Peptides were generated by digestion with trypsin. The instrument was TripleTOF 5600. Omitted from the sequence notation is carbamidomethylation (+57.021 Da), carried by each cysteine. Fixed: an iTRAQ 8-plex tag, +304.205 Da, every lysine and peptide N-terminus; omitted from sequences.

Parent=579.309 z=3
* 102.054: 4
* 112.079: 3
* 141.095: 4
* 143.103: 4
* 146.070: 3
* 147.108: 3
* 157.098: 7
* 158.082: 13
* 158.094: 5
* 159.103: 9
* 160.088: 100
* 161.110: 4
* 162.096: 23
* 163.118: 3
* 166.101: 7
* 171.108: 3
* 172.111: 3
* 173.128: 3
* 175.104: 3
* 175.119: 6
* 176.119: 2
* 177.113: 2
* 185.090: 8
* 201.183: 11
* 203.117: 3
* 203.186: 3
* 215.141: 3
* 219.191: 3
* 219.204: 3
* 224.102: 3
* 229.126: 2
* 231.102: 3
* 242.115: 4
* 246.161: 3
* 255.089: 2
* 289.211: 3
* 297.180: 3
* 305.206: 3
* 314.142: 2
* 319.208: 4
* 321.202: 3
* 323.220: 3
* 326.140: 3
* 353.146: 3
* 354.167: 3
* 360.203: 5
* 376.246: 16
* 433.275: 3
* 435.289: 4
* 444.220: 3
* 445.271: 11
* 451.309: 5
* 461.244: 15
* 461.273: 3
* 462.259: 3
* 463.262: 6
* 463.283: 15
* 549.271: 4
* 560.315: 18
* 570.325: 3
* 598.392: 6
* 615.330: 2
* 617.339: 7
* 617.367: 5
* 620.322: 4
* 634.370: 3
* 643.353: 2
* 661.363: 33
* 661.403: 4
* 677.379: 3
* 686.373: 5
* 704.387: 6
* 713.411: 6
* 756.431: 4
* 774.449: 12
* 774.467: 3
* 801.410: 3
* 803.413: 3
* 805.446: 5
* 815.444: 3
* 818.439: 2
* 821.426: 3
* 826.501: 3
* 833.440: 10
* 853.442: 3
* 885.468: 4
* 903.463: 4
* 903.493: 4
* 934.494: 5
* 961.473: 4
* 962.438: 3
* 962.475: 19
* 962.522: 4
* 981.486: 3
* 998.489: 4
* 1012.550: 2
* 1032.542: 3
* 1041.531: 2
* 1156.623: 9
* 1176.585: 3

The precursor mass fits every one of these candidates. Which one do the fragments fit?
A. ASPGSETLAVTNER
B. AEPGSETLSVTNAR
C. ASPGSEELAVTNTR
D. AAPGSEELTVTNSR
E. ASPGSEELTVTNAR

E, that is, ASPGSEELTVTNAR. How many b and y ions does each candidate match? 10 for A, 7 for B, 12 for C, 2 for D and 16 for E.

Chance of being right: 0.99
Ion assignments: [(175.119, "y1"), (246.161, "y2"), (360.203, "y3"), (461.244, "y4"), (560.315, "y5"), (661.363, "y6"), (774.449, "y7"), (903.493, "y8"), (1032.542, "y9"), (376.246, "b1"), (463.283, "b2"), (617.367, "b4"), (704.387, "b5"), (833.440, "b6"), (962.475, "b7"), (1176.585, "b9"), (158.094, "y1-NH3"), (229.126, "y2-NH3"), (444.220, "y4-NH3"), (643.353, "y6-H2O"), (756.431, "y7-H2O"), (885.468, "y8-H2O"), (445.271, "b2-H2O"), (686.373, "b5-H2O"), (435.289, "a2"), (224.102, "int(SPG-H2O)"), (242.115, "int(SPG)"), (102.054, "immonium E")]